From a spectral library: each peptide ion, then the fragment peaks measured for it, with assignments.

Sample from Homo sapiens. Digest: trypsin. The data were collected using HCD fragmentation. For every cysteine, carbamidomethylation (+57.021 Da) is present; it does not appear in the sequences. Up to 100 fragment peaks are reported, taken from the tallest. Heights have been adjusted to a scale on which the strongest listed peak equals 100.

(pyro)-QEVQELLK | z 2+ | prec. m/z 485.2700
117.1033 (4);
120.0820 (2);
129.0667 (4);
129.1031 (18) [y1-H2O];
130.0509 (2);
130.0871 (30) [y1-NH3];
134.9939 (1);
147.1136 (62) [y1];
167.0824 (5);
175.1205 (2);
177.0048 (3);
183.1140 (3);
195.0776 (17);
199.1818 (3) [internal-LL-CO];
211.1093 (4);
213.0882 (19) [a2];
215.1404 (4) [internal-EL-CO];
223.0726 (3) [b2-H2O];
223.1092 (1);
227.1766 (2) [internal-LL];
228.1355 (28) [internal-VQ];
230.1149 (2) [internal-QE-CO];
240.0994 (4) [internal-QE-H2O];
241.0832 (38) [b2];
241.1217 (1);
242.1876 (6) [y2-H2O];
243.1353 (9) [internal-EL];
255.0207 (2);
256.9997 (2);
258.1099 (33) [internal-QE];
260.1982 (50) [y2];
294.1462 (8);
306.6912 (11) [y5-H2O 2+];
307.0981 (3);
308.1067 (7);
312.1571 (23) [a3];
315.6970 (4) [y5 2+];
322.1418 (4) [b3-H2O];
326.1749 (2);
339.1678 (3) [internal-EVQ-H2O];
340.1520 (33) [b3];
353.1835 (5) [internal-QEL-H2O];
354.1671 (8);
356.2235 (3) [y6-H2O 2+];
356.7180 (10) [y6-NH3 2+];
357.1793 (22) [internal-EVQ];
365.2310 (19) [y6 2+];
371.1943 (18) [internal-QEL];
373.2828 (32) [y3];
414.8443 (2);
432.8528 (1);
439.2569 (2);
440.2170 (2) [a4];
450.2000 (2) [b4-H2O];
453.2413 (2);
454.9852 (3);
455.9724 (2);
465.9661 (2);
466.2669 (4);
467.2583 (3);
468.2104 (17) [b4];
470.2656 (5) [internal-VQEL];
496.9968 (9);
497.3226 (2);
502.1252 (3);
502.3264 (83) [y4];
567.2012 (2);
571.8314 (1);
579.2473 (3) [b5-H2O];
580.2297 (4) [b5-NH3];
583.3474 (2);
590.3384 (1);
594.3613 (6);
595.3530 (5);
597.2551 (35) [b5];
598.8394 (5);
612.3750 (21) [y5-H2O];
613.3602 (80) [y5-NH3];
630.3856 (100) [y5];
694.4181 (8);
710.3368 (3) [b6];
712.4288 (5) [y6-NH3];
722.4351 (2);
725.2096 (3);
729.4540 (34) [y6]
Conf.: 0.99

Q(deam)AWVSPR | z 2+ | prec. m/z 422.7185
129.1026 (4);
130.0659 (3);
132.0809 (4);
136.0762 (2);
154.0975 (5);
155.0816 (12);
159.0919 (68) [immonium W];
170.0603 (8);
172.1084 (3);
173.0924 (13) [a2];
175.1193 (15) [y1];
182.0930 (7);
183.0766 (10) [b2-H2O];
187.0869 (21);
201.0874 (6) [b2];
230.1294 (2) [internal-AW-CO];
241.1342 (3);
253.1410 (2);
255.1455 (9) [y2-NH3];
258.1245 (3) [internal-AW];
258.1603 (12) [internal-WV-CO];
272.1719 (18) [y2];
286.1560 (3) [internal-WV];
314.1665 (30) [y5-NH3 2+];
322.6796 (5) [y5 2+];
329.1931 (4);
341.1606 (8);
341.1953 (3) [y3-H2O];
342.1779 (5) [y3-NH3];
359.2041 (100) [y3];
369.1559 (23) [b3-H2O];
387.1669 (3) [b3];
413.2225 (12);
440.2261 (2);
440.2707 (2);
458.2729 (90) [y4];
460.2746 (2);
513.2798 (3);
627.3416 (2);
644.3524 (60) [y5];
655.3483 (3);
715.3917 (6) [y6]
Conf.: 0.99

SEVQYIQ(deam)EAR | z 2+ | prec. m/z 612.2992
117.1028 (4);
120.0814 (3);
126.0556 (3);
129.1031 (2);
136.0766 (2) [immonium Y];
154.0505 (4);
158.0927 (1) [y1-NH3];
171.0770 (5);
175.1195 (7) [y1];
183.1136 (1);
189.0875 (30) [a2];
201.1243 (2);
211.1084 (5);
217.0826 (85) [b2];
228.1349 (26) [internal-VQ];
233.1661 (5);
239.0970 (2);
243.1347 (2) [internal-IQ(deam)];
246.1567 (15) [y2];
247.1082 (2);
249.1611 (1);
261.1611 (3);
262.1520 (2);
264.1347 (2) [internal-QY-CO];
270.1458 (1);
284.0095 (3);
288.1562 (2) [a3];
292.1295 (3) [internal-QY];
298.1422 (3) [b3-H2O];
309.1669 (1) [y5 2+];
313.0255 (2);
316.1512 (17) [b3];
333.1773 (4);
339.1682 (2) [internal-EVQ-H2O];
355.0712 (4);
357.0692 (5);
357.1791 (2) [internal-EVQ];
375.1996 (11) [y3];
388.1883 (1);
391.1986 (4) [internal-VQY];
426.2014 (2) [b4-H2O];
444.2104 (6) [b4];
445.7233 (12) [y7-H2O 2+];
454.7276 (2) [y7 2+];
454.9731 (4);
479.9749 (2);
486.2296 (3) [y4-H2O];
504.2418 (31) [y4];
504.7664 (1);
562.2560 (2);
589.2654 (2) [b5-H2O];
602.2997 (3);
607.2747 (4) [b5];
617.3270 (44) [y5];
649.8402 (2);
675.3117 (2);
719.3841 (1);
720.3660 (1);
762.3766 (1) [y6-H2O];
763.3719 (1);
776.3495 (1);
779.4058 (4);
780.3911 (100) [y6];
831.4007 (1);
833.3751 (4);
848.4274 (2);
890.4390 (5) [y7-H2O];
891.4250 (20) [y7-NH3];
907.4685 (2);
908.4496 (61) [y7];
961.5092 (1);
962.5094 (1);
964.4176 (6);
972.4779 (4);
1006.5319 (2);
1007.5189 (31) [y8]
Conf.: 0.99